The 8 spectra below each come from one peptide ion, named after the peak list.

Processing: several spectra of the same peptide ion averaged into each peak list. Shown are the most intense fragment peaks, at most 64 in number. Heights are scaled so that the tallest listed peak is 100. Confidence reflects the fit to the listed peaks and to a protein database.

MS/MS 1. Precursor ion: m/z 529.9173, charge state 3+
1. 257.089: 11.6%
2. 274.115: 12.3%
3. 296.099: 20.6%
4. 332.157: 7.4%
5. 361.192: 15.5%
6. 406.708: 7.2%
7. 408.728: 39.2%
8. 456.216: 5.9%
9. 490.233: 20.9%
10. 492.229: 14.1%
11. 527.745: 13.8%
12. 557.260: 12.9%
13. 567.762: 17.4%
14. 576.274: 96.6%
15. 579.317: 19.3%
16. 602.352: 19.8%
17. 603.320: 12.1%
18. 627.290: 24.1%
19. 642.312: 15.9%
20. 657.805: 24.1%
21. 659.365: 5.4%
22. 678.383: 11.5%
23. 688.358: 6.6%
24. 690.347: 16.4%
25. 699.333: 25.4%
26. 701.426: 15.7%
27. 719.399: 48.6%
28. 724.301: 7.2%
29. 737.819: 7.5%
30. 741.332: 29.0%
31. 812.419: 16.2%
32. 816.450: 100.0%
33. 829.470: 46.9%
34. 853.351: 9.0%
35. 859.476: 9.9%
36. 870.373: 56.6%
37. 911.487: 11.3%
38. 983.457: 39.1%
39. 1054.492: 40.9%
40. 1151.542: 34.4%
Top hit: IC[Carbamidomethyl]YPAIENHEWR
Est. probability: 99%
Molecular formula: C71H102N20O20S; Cleavages seen: 10 of 11
Labelled peaks:
1. 257.089: 11.6% (?)
2. 274.115: 12.3% (b2)
3. 296.099: 20.6% (?)
4. 332.157: 7.4% (int YPA)
5. 361.192: 15.5% (y2)
6. 406.708: 7.2% (?)
7. 408.728: 39.2% (?)
8. 456.216: 5.9% (?)
9. 490.233: 20.9% (y3)
10. 492.229: 14.1% (y7++)
11. 527.745: 13.8% (y8++)
12. 557.260: 12.9% (?)
13. 567.762: 17.4% (y9-NH3++)
14. 576.274: 96.6% (y9++)
15. 579.317: 19.3% (?)
16. 602.352: 19.8% (?)
17. 603.320: 12.1% (?)
18. 627.290: 24.1% (y4)
19. 642.312: 15.9% (?)
20. 657.805: 24.1% (y10++)
21. 659.365: 5.4% (?)
22. 678.383: 11.5% (?)
23. 688.358: 6.6% (?)
24. 690.347: 16.4% (?)
25. 699.333: 25.4% (?)
26. 701.426: 15.7% (?)
27. 719.399: 48.6% (?)
28. 724.301: 7.2% (y5-NH3)
29. 737.819: 7.5% (y11++)
30. 741.332: 29.0% (y5)
31. 812.419: 16.2% (?)
32. 816.450: 100.0% (?)
33. 829.470: 46.9% (?)
34. 853.351: 9.0% (y6-NH3)
35. 859.476: 9.9% (?)
36. 870.373: 56.6% (y6)
37. 911.487: 11.3% (?)
38. 983.457: 39.1% (y7)
39. 1054.492: 40.9% (y8)
40. 1151.542: 34.4% (y9)

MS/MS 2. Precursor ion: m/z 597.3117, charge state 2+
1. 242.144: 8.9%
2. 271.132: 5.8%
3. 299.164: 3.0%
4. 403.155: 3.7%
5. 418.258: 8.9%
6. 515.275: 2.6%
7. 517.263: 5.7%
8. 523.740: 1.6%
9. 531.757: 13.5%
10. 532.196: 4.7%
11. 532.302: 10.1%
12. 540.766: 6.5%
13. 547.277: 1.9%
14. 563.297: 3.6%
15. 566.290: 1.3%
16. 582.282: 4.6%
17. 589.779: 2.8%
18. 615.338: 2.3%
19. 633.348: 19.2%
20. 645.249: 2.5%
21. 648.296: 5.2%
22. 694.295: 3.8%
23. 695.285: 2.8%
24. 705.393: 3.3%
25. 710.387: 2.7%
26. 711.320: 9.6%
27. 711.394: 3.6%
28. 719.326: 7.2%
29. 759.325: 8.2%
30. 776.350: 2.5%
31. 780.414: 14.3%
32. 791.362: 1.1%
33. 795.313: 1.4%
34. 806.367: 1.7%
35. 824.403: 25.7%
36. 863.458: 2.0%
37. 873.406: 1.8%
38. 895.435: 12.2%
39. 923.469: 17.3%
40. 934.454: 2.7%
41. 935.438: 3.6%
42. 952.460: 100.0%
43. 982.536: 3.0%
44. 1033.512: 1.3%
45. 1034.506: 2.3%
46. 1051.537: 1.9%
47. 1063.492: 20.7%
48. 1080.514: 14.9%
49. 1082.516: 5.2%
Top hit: IQGDFTNLASK
Est. probability: 99%
Molecular formula: C52H84N14O18; Cleavages seen: 7 of 10
Labelled peaks:
1. 242.144: 8.9% (b2)
2. 271.132: 5.8% (?)
3. 299.164: 3.0% (b3)
4. 403.155: 3.7% (?)
5. 418.258: 8.9% (y4)
6. 515.275: 2.6% (y5-NH3)
7. 517.263: 5.7% (?)
8. 523.740: 1.6% (?)
9. 531.757: 13.5% (y10-H2O++)
10. 532.196: 4.7% (?)
11. 532.302: 10.1% (y5)
12. 540.766: 6.5% (y10++)
13. 547.277: 1.9% (?)
14. 563.297: 3.6% (?)
15. 566.290: 1.3% (?)
16. 582.282: 4.6% (?)
17. 589.779: 2.8% (?)
18. 615.338: 2.3% (y6-H2O)
19. 633.348: 19.2% (y6)
20. 645.249: 2.5% (?)
21. 648.296: 5.2% (?)
22. 694.295: 3.8% (?)
23. 695.285: 2.8% (?)
24. 705.393: 3.3% (?)
25. 710.387: 2.7% (?)
26. 711.320: 9.6% (?)
27. 711.394: 3.6% (?)
28. 719.326: 7.2% (?)
29. 759.325: 8.2% (b7-NH3)
30. 776.350: 2.5% (b7)
31. 780.414: 14.3% (y7)
32. 791.362: 1.1% (?)
33. 795.313: 1.4% (?)
34. 806.367: 1.7% (?)
35. 824.403: 25.7% (?)
36. 863.458: 2.0% (?)
37. 873.406: 1.8% (?)
38. 895.435: 12.2% (y8)
39. 923.469: 17.3% (?)
40. 934.454: 2.7% (y9-H2O)
41. 935.438: 3.6% (y9-NH3)
42. 952.460: 100.0% (y9)
43. 982.536: 3.0% (?)
44. 1033.512: 1.3% (?)
45. 1034.506: 2.3% (?)
46. 1051.537: 1.9% (?)
47. 1063.492: 20.7% (y10-NH3)
48. 1080.514: 14.9% (y10)
49. 1082.516: 5.2% (?)

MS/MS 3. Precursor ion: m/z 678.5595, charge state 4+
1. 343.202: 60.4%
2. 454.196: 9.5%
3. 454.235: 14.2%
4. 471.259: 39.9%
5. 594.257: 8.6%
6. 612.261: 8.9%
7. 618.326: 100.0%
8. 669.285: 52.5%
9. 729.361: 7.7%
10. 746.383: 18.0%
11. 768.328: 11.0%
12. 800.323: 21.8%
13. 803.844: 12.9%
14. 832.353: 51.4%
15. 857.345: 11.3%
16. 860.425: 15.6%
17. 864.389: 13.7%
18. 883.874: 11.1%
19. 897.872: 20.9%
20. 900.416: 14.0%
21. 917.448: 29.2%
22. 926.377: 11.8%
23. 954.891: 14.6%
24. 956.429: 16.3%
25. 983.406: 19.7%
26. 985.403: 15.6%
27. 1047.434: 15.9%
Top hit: HGTGTTGGMGQLGEHGGAGMGGGQFQPAR
Est. probability: 99%
Molecular formula: C110H171N39O38S2; Cleavages seen: 16 of 28; Organism: Zea mays
Labelled peaks:
1. 343.202: 60.4% (y3)
2. 454.196: 9.5% (b5)
3. 454.235: 14.2% (y4-NH3)
4. 471.259: 39.9% (y4)
5. 594.257: 8.6% (b7-H2O)
6. 612.261: 8.9% (b7)
7. 618.326: 100.0% (y5)
8. 669.285: 52.5% (b8)
9. 729.361: 7.7% (y6-NH3)
10. 746.383: 18.0% (y6)
11. 768.328: 11.0% (b17++)
12. 800.323: 21.8% (b9)
13. 803.844: 12.9% (b18++)
14. 832.353: 51.4% (b19++)
15. 857.345: 11.3% (b10)
16. 860.425: 15.6% (y8)
17. 864.389: 13.7% (?)
18. 883.874: 11.1% (?)
19. 897.872: 20.9% (b20++)
20. 900.416: 14.0% (y9-NH3)
21. 917.448: 29.2% (y9)
22. 926.377: 11.8% (b21++)
23. 954.891: 14.6% (b22++)
24. 956.429: 16.3% (y20++)
25. 983.406: 19.7% (b23++)
26. 985.403: 15.6% (b11)
27. 1047.434: 15.9% (b24++)

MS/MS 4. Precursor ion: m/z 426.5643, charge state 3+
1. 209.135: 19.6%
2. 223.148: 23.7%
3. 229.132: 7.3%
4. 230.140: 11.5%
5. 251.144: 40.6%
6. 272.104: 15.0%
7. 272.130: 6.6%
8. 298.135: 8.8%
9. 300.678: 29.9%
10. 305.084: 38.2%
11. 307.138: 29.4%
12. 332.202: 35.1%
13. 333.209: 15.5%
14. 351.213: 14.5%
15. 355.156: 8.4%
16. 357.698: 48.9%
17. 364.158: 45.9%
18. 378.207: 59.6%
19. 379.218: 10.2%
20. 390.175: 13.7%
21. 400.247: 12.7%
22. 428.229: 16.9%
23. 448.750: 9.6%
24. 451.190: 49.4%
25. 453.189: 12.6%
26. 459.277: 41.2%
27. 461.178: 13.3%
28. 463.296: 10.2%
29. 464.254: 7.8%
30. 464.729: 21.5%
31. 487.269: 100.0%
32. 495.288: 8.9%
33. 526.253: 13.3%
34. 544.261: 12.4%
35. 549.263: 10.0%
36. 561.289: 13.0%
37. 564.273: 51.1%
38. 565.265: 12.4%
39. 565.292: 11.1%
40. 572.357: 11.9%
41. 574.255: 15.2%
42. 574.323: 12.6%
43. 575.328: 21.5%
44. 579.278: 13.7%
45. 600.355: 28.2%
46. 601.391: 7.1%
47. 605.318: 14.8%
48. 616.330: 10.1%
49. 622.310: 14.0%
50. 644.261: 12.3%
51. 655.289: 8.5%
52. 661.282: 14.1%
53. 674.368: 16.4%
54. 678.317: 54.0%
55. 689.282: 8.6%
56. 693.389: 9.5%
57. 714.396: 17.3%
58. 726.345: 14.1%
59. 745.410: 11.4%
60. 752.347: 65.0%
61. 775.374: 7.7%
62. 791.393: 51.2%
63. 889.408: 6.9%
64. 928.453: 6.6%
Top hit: HLVHLNLSGC[Carbamidomethyl]K
Est. probability: 99%
Molecular formula: C55H92N18O15S; Cleavages seen: 8 of 10
Labelled peaks:
1. 209.135: 19.6% (?)
2. 223.148: 23.7% (a2)
3. 229.132: 7.3% (?)
4. 230.140: 11.5% (?)
5. 251.144: 40.6% (b2)
6. 272.104: 15.0% (?)
7. 272.130: 6.6% (?)
8. 298.135: 8.8% (?)
9. 300.678: 29.9% (b5++)
10. 305.084: 38.2% (int SGC[Carbamidomethyl])
11. 307.138: 29.4% (y2)
12. 332.202: 35.1% (b3-H2O)
13. 333.209: 15.5% (b3-H2O isotope)
14. 351.213: 14.5% (?)
15. 355.156: 8.4% (?)
16. 357.698: 48.9% (b6++)
17. 364.158: 45.9% (y3)
18. 378.207: 59.6% (?)
19. 379.218: 10.2% (?)
20. 390.175: 13.7% (?)
21. 400.247: 12.7% (?)
22. 428.229: 16.9% (?)
23. 448.750: 9.6% (b8-H2O++)
24. 451.190: 49.4% (y4)
25. 453.189: 12.6% (?)
26. 459.277: 41.2% (a4)
27. 461.178: 13.3% (?)
28. 463.296: 10.2% (int LVHL)
29. 464.254: 7.8% (int VHLN)
30. 464.729: 21.5% (y8++)
31. 487.269: 100.0% (b4)
32. 495.288: 8.9% (?)
33. 526.253: 13.3% (?)
34. 544.261: 12.4% (?)
35. 549.263: 10.0% (?)
36. 561.289: 13.0% (?)
37. 564.273: 51.1% (y5)
38. 565.265: 12.4% (?)
39. 565.292: 11.1% (?)
40. 572.357: 11.9% (a5)
41. 574.255: 15.2% (?)
42. 574.323: 12.6% (?)
43. 575.328: 21.5% (?)
44. 579.278: 13.7% (?)
45. 600.355: 28.2% (b5)
46. 601.391: 7.1% (?)
47. 605.318: 14.8% (?)
48. 616.330: 10.1% (?)
49. 622.310: 14.0% (?)
50. 644.261: 12.3% (?)
51. 655.289: 8.5% (?)
52. 661.282: 14.1% (y6-NH3)
53. 674.368: 16.4% (?)
54. 678.317: 54.0% (y6)
55. 689.282: 8.6% (?)
56. 693.389: 9.5% (?)
57. 714.396: 17.3% (b6)
58. 726.345: 14.1% (?)
59. 745.410: 11.4% (?)
60. 752.347: 65.0% (?)
61. 775.374: 7.7% (?)
62. 791.393: 51.2% (y7)
63. 889.408: 6.9% (?)
64. 928.453: 6.6% (y8)

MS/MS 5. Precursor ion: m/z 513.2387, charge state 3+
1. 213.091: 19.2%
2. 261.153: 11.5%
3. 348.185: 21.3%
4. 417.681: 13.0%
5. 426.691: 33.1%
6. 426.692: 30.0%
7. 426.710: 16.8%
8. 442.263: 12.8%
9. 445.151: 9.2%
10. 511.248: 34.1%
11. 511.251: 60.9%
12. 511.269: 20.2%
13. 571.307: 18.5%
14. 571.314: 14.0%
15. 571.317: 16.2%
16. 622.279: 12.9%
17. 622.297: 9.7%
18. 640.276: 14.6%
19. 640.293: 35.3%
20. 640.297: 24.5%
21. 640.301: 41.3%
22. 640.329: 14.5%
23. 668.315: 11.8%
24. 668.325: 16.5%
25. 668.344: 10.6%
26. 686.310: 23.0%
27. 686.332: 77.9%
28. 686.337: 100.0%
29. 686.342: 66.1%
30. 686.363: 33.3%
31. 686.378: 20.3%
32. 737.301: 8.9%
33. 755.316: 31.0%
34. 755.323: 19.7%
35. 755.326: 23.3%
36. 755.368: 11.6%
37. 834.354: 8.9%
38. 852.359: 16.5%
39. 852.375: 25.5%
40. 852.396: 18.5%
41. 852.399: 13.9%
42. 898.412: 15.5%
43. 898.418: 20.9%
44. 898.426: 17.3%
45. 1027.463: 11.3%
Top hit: KLAEEDPDEYSNK
Est. probability: 99%
Molecular formula: C65H100N16O27; Cleavages seen: 8 of 12
Labelled peaks:
1. 213.091: 19.2% (int DP)
2. 261.153: 11.5% (y2)
3. 348.185: 21.3% (y3)
4. 417.681: 13.0% (y7-H2O++)
5. 426.691: 33.1% (y7++)
6. 426.692: 30.0% (?)
7. 426.710: 16.8% (?)
8. 442.263: 12.8% (b4)
9. 445.151: 9.2% (int AEED)
10. 511.248: 34.1% (?)
11. 511.251: 60.9% (y4)
12. 511.269: 20.2% (?)
13. 571.307: 18.5% (b5)
14. 571.314: 14.0% (?)
15. 571.317: 16.2% (?)
16. 622.279: 12.9% (y5-H2O)
17. 622.297: 9.7% (?)
18. 640.276: 14.6% (?)
19. 640.293: 35.3% (y5)
20. 640.297: 24.5% (?)
21. 640.301: 41.3% (?)
22. 640.329: 14.5% (?)
23. 668.315: 11.8% (?)
24. 668.325: 16.5% (b6-H2O)
25. 668.344: 10.6% (?)
26. 686.310: 23.0% (?)
27. 686.332: 77.9% (?)
28. 686.337: 100.0% (b6)
29. 686.342: 66.1% (?)
30. 686.363: 33.3% (?)
31. 686.378: 20.3% (?)
32. 737.301: 8.9% (y6-H2O)
33. 755.316: 31.0% (?)
34. 755.323: 19.7% (y6)
35. 755.326: 23.3% (?)
36. 755.368: 11.6% (?)
37. 834.354: 8.9% (y7-H2O)
38. 852.359: 16.5% (?)
39. 852.375: 25.5% (y7)
40. 852.396: 18.5% (?)
41. 852.399: 13.9% (?)
42. 898.412: 15.5% (?)
43. 898.418: 20.9% (b8)
44. 898.426: 17.3% (?)
45. 1027.463: 11.3% (b9)

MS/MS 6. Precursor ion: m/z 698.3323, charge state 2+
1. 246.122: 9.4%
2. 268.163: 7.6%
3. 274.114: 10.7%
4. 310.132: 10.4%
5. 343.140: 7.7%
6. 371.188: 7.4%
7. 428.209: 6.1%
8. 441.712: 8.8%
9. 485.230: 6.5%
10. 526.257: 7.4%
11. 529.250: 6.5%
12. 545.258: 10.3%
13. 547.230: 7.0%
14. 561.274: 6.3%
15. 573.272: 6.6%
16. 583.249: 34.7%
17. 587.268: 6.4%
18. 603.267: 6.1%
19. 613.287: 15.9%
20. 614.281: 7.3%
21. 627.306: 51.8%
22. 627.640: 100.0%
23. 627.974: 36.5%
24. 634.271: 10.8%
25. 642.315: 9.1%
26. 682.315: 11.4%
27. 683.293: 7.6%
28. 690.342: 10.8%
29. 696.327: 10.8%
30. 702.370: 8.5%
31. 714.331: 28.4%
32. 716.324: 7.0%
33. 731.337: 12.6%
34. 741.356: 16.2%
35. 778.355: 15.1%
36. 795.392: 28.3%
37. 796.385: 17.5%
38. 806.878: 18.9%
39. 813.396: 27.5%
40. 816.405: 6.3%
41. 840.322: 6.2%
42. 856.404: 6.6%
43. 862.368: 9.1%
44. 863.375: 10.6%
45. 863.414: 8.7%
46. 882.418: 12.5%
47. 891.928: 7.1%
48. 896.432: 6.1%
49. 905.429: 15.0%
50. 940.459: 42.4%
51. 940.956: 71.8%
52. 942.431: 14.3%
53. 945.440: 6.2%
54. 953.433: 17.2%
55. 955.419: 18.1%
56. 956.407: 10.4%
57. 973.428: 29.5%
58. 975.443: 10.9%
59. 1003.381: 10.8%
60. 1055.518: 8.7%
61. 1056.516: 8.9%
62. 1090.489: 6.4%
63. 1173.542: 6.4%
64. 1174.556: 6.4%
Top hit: LEQGGQTVC[Carbamidomethyl]ISGF
Est. probability: 99%
Molecular formula: C59H94N16O21S; Cleavages seen: 9 of 12
Labelled peaks:
1. 246.122: 9.4% (?)
2. 268.163: 7.6% (?)
3. 274.114: 10.7% (?)
4. 310.132: 10.4% (y3)
5. 343.140: 7.7% (?)
6. 371.188: 7.4% (b3)
7. 428.209: 6.1% (b4)
8. 441.712: 8.8% (?)
9. 485.230: 6.5% (b5)
10. 526.257: 7.4% (?)
11. 529.250: 6.5% (?)
12. 545.258: 10.3% (?)
13. 547.230: 7.0% (?)
14. 561.274: 6.3% (?)
15. 573.272: 6.6% (?)
16. 583.249: 34.7% (y5)
17. 587.268: 6.4% (?)
18. 603.267: 6.1% (?)
19. 613.287: 15.9% (b6)
20. 614.281: 7.3% (b6 isotope)
21. 627.306: 51.8% (?)
22. 627.640: 100.0% (?)
23. 627.974: 36.5% (?)
24. 634.271: 10.8% (?)
25. 642.315: 9.1% (?)
26. 682.315: 11.4% (y6)
27. 683.293: 7.6% (?)
28. 690.342: 10.8% (?)
29. 696.327: 10.8% (b7-H2O)
30. 702.370: 8.5% (?)
31. 714.331: 28.4% (b7)
32. 716.324: 7.0% (?)
33. 731.337: 12.6% (?)
34. 741.356: 16.2% (?)
35. 778.355: 15.1% (?)
36. 795.392: 28.3% (b8-H2O)
37. 796.385: 17.5% (b8-H2O isotope)
38. 806.878: 18.9% (?)
39. 813.396: 27.5% (b8)
40. 816.405: 6.3% (?)
41. 840.322: 6.2% (?)
42. 856.404: 6.6% (?)
43. 862.368: 9.1% (?)
44. 863.375: 10.6% (?)
45. 863.414: 8.7% (?)
46. 882.418: 12.5% (?)
47. 891.928: 7.1% (?)
48. 896.432: 6.1% (?)
49. 905.429: 15.0% (?)
50. 940.459: 42.4% (?)
51. 940.956: 71.8% (?)
52. 942.431: 14.3% (?)
53. 945.440: 6.2% (a9)
54. 953.433: 17.2% (?)
55. 955.419: 18.1% (b9-H2O)
56. 956.407: 10.4% (b9-NH3)
57. 973.428: 29.5% (b9)
58. 975.443: 10.9% (?)
59. 1003.381: 10.8% (?)
60. 1055.518: 8.7% (?)
61. 1056.516: 8.9% (?)
62. 1090.489: 6.4% (?)
63. 1173.542: 6.4% (b11)
64. 1174.556: 6.4% (b11 isotope)

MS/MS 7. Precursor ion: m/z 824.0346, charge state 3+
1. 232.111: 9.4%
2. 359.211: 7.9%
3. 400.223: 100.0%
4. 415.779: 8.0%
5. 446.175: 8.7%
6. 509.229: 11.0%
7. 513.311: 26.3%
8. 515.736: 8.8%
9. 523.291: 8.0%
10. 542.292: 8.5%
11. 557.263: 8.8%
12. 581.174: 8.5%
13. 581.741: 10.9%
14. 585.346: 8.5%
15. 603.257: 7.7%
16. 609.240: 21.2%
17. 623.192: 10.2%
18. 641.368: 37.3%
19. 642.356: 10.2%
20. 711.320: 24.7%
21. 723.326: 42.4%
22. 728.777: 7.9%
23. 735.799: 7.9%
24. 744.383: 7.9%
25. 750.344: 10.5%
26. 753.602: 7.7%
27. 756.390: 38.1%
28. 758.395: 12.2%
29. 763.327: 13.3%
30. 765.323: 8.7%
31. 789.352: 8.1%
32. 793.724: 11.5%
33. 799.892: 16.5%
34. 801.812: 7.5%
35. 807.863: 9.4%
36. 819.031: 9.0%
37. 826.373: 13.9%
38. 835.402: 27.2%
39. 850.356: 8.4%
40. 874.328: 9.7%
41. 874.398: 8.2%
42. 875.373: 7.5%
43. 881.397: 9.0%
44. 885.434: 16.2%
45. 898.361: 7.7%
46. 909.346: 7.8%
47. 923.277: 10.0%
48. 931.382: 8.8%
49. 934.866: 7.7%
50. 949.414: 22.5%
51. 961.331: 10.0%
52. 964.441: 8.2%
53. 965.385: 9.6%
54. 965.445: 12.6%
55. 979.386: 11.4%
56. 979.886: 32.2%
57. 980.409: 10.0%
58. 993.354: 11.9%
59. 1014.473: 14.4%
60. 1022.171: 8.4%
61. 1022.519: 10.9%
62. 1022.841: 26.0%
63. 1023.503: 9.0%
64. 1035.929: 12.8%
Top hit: KSDDYILEFDDDEEDGALPQR
Est. probability: 99%
Molecular formula: C105H156N26O43; Cleavages seen: 10 of 20
Labelled peaks:
1. 232.111: 9.4% (?)
2. 359.211: 7.9% (?)
3. 400.223: 100.0% (y3)
4. 415.779: 8.0% (?)
5. 446.175: 8.7% (b4)
6. 509.229: 11.0% (?)
7. 513.311: 26.3% (y4)
8. 515.736: 8.8% (?)
9. 523.291: 8.0% (?)
10. 542.292: 8.5% (?)
11. 557.263: 8.8% (?)
12. 581.174: 8.5% (?)
13. 581.741: 10.9% (?)
14. 585.346: 8.5% (?)
15. 603.257: 7.7% (?)
16. 609.240: 21.2% (b5)
17. 623.192: 10.2% (?)
18. 641.368: 37.3% (y6)
19. 642.356: 10.2% (?)
20. 711.320: 24.7% (?)
21. 723.326: 42.4% (?)
22. 728.777: 7.9% (b12++)
23. 735.799: 7.9% (?)
24. 744.383: 7.9% (?)
25. 750.344: 10.5% (?)
26. 753.602: 7.7% (?)
27. 756.390: 38.1% (y7)
28. 758.395: 12.2% (?)
29. 763.327: 13.3% (?)
30. 765.323: 8.7% (?)
31. 789.352: 8.1% (?)
32. 793.724: 11.5% (?)
33. 799.892: 16.5% (?)
34. 801.812: 7.5% (?)
35. 807.863: 9.4% (?)
36. 819.031: 9.0% (?)
37. 826.373: 13.9% (?)
38. 835.402: 27.2% (b7)
39. 850.356: 8.4% (?)
40. 874.328: 9.7% (?)
41. 874.398: 8.2% (?)
42. 875.373: 7.5% (?)
43. 881.397: 9.0% (?)
44. 885.434: 16.2% (y8)
45. 898.361: 7.7% (?)
46. 909.346: 7.8% (?)
47. 923.277: 10.0% (?)
48. 931.382: 8.8% (?)
49. 934.866: 7.7% (b16-H2O++)
50. 949.414: 22.5% (?)
51. 961.331: 10.0% (?)
52. 964.441: 8.2% (b8)
53. 965.385: 9.6% (?)
54. 965.445: 12.6% (?)
55. 979.386: 11.4% (b17++)
56. 979.886: 32.2% (?)
57. 980.409: 10.0% (?)
58. 993.354: 11.9% (?)
59. 1014.473: 14.4% (y9)
60. 1022.171: 8.4% (?)
61. 1022.519: 10.9% (?)
62. 1022.841: 26.0% (?)
63. 1023.503: 9.0% (?)
64. 1035.929: 12.8% (b18++)

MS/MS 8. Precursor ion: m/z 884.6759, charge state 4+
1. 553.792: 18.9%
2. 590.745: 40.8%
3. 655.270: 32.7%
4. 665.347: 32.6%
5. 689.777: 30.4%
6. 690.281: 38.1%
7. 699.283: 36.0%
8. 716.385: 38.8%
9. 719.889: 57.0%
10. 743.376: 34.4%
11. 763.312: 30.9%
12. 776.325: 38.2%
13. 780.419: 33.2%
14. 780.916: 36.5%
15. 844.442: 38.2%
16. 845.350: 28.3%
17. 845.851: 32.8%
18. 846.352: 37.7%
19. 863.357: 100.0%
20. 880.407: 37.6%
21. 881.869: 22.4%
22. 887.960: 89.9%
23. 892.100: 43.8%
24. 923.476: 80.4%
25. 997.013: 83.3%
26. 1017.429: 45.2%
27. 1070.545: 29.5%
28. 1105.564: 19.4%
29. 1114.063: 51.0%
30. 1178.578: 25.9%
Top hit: HTGFAFDSPGYESFFASQQGIGVPHKPWDVAR
Est. probability: 90%
Molecular formula: C164H227N43O46; Cleavages seen: 13 of 31
Labelled peaks:
1. 553.792: 18.9% (?)
2. 590.745: 40.8% (b11++)
3. 655.270: 32.7% (b12++)
4. 665.347: 32.6% (?)
5. 689.777: 30.4% (b13-H2O++)
6. 690.281: 38.1% (b13-H2O++ isotope)
7. 699.283: 36.0% (?)
8. 716.385: 38.8% (y13++)
9. 719.889: 57.0% (?)
10. 743.376: 34.4% (y6)
11. 763.312: 30.9% (b14-H2O++)
12. 776.325: 38.2% (b7)
13. 780.419: 33.2% (y14++)
14. 780.916: 36.5% (y14++ isotope)
15. 844.442: 38.2% (y15++)
16. 845.350: 28.3% (b8-H2O)
17. 845.851: 32.8% (b15++)
18. 846.352: 37.7% (b15++ isotope)
19. 863.357: 100.0% (b8)
20. 880.407: 37.6% (precursor-NH3++++)
21. 881.869: 22.4% (?)
22. 887.960: 89.9% (y16++)
23. 892.100: 43.8% (?)
24. 923.476: 80.4% (y17++)
25. 997.013: 83.3% (y18++)
26. 1017.429: 45.2% (b10)
27. 1070.545: 29.5% (y19++)
28. 1105.564: 19.4% (?)
29. 1114.063: 51.0% (y20++)
30. 1178.578: 25.9% (y21++)

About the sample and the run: The sample was prepared from Zea mays. Fragmentation = CID.